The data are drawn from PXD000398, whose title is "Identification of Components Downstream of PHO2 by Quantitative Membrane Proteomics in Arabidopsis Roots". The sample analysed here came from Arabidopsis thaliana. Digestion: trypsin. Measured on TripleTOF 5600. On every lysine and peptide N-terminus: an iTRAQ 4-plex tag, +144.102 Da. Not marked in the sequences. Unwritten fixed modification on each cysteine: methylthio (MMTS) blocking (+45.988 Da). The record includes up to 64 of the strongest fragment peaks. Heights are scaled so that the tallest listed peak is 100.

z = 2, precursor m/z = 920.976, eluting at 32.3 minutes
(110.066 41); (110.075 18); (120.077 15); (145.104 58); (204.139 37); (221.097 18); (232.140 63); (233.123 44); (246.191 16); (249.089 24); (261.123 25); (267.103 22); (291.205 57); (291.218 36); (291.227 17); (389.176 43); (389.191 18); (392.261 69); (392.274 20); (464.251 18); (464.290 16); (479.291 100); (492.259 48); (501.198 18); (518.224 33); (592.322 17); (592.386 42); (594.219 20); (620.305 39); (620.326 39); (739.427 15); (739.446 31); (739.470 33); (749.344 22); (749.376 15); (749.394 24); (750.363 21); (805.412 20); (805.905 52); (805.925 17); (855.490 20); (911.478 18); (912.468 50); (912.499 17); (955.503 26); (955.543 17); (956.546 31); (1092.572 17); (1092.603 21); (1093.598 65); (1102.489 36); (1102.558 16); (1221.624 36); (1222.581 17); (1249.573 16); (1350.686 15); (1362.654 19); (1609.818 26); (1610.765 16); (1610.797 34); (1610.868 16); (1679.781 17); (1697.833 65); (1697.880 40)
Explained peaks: y1 +K = 291.218, y2 +T = 392.261, y3 +S = 479.291, y4 +L = 592.386, y5 +F = 739.446, y7 +TD = 955.503, y8 +H = 1092.572, y9 +E = 1221.624, y12 +PYQ = 1609.818, y12 2+ = 805.412, b1 +S = 232.140, b3 +PY = 492.259, b4 +Q = 620.326, b5 +E = 749.344, b8 +HTD = 1102.489, b9 +F = 1249.573, b10 +L = 1362.654, a4 = 592.322, parent-NH3 2+ = 912.468, internal PYQE = 518.224
Top candidate: SPYQEHTDFLSTK
Confidence: 0.99
Other possibilities: nothing close
Modifications: only the fixed ones
Chemical formula: C77[13C]6H125N19[15N]2O26
Theoretical neutral mass: 1839.9247 Da
Cleavages seen: 10 of 12
Measured neutral mass: 1839.937 Da